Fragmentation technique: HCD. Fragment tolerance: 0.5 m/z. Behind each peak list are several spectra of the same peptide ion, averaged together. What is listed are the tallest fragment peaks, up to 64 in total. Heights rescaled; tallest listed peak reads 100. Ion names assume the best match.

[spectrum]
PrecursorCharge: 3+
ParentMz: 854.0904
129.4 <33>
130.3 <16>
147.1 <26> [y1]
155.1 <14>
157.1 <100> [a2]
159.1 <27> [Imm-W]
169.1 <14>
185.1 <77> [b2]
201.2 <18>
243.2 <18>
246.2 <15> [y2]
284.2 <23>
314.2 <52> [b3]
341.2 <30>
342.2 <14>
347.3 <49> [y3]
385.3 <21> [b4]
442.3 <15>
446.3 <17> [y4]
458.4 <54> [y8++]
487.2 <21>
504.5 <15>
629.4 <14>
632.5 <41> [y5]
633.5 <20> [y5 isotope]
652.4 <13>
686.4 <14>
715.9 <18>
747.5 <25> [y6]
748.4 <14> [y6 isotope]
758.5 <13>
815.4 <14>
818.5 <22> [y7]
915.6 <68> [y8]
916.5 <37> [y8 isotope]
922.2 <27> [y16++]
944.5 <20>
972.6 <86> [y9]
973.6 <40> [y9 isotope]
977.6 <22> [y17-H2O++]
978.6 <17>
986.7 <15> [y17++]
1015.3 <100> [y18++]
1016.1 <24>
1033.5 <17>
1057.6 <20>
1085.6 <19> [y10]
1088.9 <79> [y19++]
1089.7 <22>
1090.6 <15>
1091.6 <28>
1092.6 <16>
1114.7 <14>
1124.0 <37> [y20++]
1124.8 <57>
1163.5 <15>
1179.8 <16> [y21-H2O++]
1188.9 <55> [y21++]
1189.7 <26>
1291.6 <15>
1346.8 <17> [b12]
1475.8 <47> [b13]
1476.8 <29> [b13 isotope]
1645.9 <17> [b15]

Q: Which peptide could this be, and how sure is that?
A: ALEAFGELRDDEELGPADWVTVK
Posterior probability: 0.99
Competing matches: nothing close

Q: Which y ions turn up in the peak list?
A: y1, y2, y3, y4, y5, y6, y7, y8, y9, y10, y16, y17, y18, y19, y20 and y21.